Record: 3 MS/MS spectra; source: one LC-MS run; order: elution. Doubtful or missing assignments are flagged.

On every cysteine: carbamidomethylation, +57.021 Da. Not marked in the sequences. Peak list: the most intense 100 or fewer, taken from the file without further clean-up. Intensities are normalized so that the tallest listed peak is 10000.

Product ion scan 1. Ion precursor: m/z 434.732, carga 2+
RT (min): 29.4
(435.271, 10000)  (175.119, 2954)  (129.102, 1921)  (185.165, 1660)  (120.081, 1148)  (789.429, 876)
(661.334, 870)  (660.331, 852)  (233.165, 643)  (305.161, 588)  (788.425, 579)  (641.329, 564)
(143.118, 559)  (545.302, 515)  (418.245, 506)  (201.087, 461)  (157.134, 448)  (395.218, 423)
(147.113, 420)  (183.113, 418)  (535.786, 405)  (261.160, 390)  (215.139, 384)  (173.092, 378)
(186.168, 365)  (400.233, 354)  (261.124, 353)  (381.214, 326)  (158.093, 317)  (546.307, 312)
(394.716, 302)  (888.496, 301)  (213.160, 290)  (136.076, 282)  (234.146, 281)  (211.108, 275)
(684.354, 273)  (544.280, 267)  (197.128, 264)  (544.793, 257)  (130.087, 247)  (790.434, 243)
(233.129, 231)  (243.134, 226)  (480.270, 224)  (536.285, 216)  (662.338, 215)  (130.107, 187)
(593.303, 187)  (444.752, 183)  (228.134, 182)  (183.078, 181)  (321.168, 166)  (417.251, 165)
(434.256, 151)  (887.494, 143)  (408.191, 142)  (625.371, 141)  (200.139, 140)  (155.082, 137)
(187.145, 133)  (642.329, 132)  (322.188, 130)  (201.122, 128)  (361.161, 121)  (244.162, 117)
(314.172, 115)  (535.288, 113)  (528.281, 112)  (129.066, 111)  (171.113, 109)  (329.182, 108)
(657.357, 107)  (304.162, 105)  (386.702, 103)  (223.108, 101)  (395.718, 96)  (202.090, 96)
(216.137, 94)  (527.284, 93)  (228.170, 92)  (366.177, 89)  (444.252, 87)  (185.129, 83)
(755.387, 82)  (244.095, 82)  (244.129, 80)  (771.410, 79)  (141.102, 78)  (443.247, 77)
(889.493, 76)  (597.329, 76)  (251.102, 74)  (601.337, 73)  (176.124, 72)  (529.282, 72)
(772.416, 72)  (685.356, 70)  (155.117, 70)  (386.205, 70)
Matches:
  LNPYFSK (prob. 95%)
Molecular formula: C42H61N9O11; Cleavages seen: 5 of 6; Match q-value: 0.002; Measured neutral mass: 867.449 Da
Peak assignments:
- y1, 147.113
- y2, 234.146
- y3, 381.214
- y4, 544.280
- y5, 641.329
- y5(2+), 321.168
- b2, 228.134
- y1-18, 129.102
- y1-17, 130.087
- y2-18, 216.137
- b2-17, 211.108
- a2, 200.139
- immonium F, 120.081
- immonium Y, 136.076
- y1-18 isotope, 130.107
- y5 isotope, 642.329
Likely co-fragmented peptide: VIEAVKDQLER, 3+, precursor 433.91. Ions: y1 175.119, b2 213.160, y2 304.162, y4 545.302, y5 660.331, y6 788.425, y7 887.494

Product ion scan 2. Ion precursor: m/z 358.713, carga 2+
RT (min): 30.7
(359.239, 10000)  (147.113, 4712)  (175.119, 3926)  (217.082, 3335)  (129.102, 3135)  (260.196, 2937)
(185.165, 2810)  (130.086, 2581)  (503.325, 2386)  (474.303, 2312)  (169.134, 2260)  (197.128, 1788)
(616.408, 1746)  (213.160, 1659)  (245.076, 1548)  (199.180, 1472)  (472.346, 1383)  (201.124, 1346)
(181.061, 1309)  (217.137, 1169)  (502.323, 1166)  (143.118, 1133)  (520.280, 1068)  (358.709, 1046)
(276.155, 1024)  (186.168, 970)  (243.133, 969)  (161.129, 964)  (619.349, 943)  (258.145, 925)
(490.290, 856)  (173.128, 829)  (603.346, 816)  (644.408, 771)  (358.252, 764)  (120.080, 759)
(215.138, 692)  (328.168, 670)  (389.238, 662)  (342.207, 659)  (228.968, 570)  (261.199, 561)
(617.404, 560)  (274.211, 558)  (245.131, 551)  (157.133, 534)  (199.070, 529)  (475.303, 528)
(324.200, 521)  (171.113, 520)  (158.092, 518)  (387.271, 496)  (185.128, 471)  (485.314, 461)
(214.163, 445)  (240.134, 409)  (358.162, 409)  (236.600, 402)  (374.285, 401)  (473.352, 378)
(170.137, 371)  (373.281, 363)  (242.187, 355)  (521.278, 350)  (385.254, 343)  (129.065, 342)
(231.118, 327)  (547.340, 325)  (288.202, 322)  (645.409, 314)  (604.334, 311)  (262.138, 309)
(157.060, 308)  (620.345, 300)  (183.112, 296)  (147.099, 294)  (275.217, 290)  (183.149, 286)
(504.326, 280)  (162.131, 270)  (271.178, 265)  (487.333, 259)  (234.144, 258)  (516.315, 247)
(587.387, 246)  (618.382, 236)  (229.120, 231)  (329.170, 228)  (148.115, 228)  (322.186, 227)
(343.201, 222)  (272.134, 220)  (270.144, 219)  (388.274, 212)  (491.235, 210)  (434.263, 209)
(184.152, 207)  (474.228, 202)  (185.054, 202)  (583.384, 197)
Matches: unidentified
Measured neutral mass: 715.411 Da

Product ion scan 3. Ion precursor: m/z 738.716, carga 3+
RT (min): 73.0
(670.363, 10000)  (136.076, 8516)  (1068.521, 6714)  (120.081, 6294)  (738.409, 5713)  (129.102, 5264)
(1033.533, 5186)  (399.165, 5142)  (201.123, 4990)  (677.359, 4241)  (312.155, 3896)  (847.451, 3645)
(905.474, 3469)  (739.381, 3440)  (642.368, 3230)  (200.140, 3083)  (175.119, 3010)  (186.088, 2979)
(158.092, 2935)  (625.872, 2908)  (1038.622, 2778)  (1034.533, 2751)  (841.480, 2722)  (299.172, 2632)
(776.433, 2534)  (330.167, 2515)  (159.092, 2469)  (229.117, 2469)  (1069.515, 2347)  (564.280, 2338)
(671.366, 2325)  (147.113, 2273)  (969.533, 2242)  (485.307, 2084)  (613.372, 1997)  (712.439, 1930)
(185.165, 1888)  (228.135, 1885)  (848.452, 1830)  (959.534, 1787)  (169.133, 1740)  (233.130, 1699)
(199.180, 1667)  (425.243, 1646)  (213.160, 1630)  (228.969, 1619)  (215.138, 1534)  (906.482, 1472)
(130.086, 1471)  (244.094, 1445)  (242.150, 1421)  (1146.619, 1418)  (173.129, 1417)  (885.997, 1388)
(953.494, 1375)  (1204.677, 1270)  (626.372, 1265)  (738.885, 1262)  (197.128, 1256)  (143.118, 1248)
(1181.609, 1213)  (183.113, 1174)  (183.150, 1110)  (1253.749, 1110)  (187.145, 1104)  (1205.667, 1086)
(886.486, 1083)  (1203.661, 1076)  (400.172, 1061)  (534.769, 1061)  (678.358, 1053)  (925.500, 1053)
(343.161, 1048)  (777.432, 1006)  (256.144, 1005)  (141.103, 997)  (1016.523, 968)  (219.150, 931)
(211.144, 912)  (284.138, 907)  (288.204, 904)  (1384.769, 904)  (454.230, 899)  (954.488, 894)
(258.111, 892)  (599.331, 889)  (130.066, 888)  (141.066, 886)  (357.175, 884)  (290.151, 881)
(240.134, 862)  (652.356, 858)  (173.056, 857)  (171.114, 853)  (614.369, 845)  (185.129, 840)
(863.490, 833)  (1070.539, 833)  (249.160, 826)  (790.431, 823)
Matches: unknown
Measured neutral mass: 2213.126 Da

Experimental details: Recorded for this sample: organism: Metallosphaera javensis and Candidatus Micrarchaeota ARM-1; material: whole cells; treatment: co-culture with symbiont ARM-1. Enzymatic digestion was performed using trypsin. Instrument: Orbitrap Exploris 480 (fragmentation by HCD).